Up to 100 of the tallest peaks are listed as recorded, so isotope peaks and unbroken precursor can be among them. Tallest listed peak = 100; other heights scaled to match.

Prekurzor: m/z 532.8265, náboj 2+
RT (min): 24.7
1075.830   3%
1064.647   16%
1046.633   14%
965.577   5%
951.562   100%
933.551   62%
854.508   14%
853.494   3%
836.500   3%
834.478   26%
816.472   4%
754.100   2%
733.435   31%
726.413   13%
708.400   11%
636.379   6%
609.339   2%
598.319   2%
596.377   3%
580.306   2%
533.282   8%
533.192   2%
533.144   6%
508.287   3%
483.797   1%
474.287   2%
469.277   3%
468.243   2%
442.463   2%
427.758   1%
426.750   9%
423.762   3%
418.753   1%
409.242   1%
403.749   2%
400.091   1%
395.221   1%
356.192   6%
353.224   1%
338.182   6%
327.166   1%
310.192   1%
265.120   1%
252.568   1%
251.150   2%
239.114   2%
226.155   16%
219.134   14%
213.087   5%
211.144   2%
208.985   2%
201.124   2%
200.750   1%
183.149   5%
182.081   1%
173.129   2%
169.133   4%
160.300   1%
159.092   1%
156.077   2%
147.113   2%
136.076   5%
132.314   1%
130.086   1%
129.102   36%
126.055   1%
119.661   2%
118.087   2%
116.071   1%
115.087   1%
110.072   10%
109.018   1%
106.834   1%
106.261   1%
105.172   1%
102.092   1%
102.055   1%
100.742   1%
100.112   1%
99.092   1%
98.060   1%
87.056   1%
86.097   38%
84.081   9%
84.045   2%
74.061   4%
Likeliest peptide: IPKKEIHTV [0.99]
Modified residues: none | Elemental formula: C49H85N13O13 | Precursor error: -0.5 ppm | Protein's organism: Homo sapiens | Order not fixed by the main ion series: none
What each peak is: y1 +V (118.087) | y2 +T (219.134) | y3 +H (356.192) | y4 +I (469.277) | y5 +E (598.319) | y6 +K (726.413) | y7 +K (854.508) | y8 +P (951.562) | b2 +IP (211.144) | b5 +KKE (596.377) | b7^2 +IH (423.762) | b8^2 +T (474.287) | y2-H2O (201.124) | y3-H2O (338.182) | y5-H2O (580.306) | y6-H2O (708.400) | y7-H2O (836.500) | y7-H2O^2 (418.753) | y8-H2O (933.551) | a2 (183.149) | p (1064.647) | internal PK (226.155) | internal HT (239.114) | internal IH (251.150) | internal KEIH (508.287) | internal PKKEIH (733.435) | immonium T (74.061) | immonium E-H2O (84.045) | immonium K-NH3 (84.081) | immonium L/I (86.097) | immonium E (102.055) | immonium H (110.072)

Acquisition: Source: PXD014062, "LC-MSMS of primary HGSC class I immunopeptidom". The sample material stems from Homo sapiens. Recorded for this sample: material: ovarian tumor tissue; clinical group: high-grade serous ovarian carcinoma; extract: MHC class I immunoprecipitated peptides (W6/32). These peptides were analyzed without prior protease digestion. Spectra were acquired on Q Exactive HF.